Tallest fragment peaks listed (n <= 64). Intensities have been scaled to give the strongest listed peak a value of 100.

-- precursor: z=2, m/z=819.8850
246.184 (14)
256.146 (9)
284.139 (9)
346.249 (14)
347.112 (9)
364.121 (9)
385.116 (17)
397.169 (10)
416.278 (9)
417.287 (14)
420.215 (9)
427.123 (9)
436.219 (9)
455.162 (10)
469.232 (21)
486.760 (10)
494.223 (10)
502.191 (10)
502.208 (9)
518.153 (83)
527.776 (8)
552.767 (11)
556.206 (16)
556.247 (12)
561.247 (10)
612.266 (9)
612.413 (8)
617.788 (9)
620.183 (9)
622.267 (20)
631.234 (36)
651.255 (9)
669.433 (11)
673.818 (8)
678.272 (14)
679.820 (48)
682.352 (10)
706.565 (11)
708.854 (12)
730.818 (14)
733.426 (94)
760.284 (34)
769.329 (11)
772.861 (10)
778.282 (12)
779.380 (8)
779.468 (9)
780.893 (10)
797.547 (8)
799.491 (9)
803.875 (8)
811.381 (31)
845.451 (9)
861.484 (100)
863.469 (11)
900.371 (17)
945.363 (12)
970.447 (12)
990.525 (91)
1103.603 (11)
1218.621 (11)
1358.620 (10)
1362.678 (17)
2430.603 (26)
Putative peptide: EM[+15.9949]SGDLEQGM[+15.9949]LAVVK 99%
Calculated mass: 1637.7641 Da | Bonds covered: 8 of 14 | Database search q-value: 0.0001 | Taxon: Bos taurus | Neutral mass: 1637.755 Da | Order not fixed by the main ion series: E1-M2, G9-V13, V14-K15
Assignments:
- y2, 246.184
- b3, 364.121
- y9-H2O^2, 486.760
- b5-H2O, 518.153
- b6-H2O, 631.234
- y7, 733.426
- b7-H2O, 760.284
- b7, 778.282
- precursor-NH3^2, 811.381
- y8, 861.484
- b9-H2O, 945.363
- y9, 990.525
- y10, 1103.603
- y11, 1218.621
- y13, 1362.678

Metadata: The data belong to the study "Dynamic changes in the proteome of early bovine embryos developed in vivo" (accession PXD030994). Sample: Bos taurus. Embryo pools lysed, reduced, alkylated and Trypsin/LysC digested with PreOmics iST kit; one embryo-equivalent (~300 ng) on Aurora C18 nanoLC column, 120 min gradient, timsTOF Pro DDA-PASEF; spectral counting quantification. Experimental condition: strain: Holstein (donor dams); material: pooled embryos; setting: developed in vivo; time: blastocyst. Protein digestion was performed with trypsin. For these measurements the instrument was timsTOF Pro.